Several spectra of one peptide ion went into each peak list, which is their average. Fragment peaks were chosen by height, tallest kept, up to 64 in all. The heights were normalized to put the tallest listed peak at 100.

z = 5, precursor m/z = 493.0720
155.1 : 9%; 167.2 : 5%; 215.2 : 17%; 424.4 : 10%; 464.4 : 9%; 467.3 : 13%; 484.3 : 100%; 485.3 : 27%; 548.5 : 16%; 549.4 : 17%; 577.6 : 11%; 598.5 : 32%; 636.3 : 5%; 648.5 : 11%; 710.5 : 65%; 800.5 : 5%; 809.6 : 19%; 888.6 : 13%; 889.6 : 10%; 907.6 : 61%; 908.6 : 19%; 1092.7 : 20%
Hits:
1) SELLLTHNPVHQSVPVLLHGDR (high, 90%)
Bond coverage: 5 of 21
Peak labels:
- y4, 484.3
- y6, 710.5
- y7, 809.6
- y10, 1092.7
- y17+++, 636.3
- y4-NH3, 467.3
- y8-H2O, 888.6
- y4 iso1, 485.3

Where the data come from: Source organism: Zea mays. The experiment used HCD for fragmentation. Fragment m/z values are accurate only to about 0.5.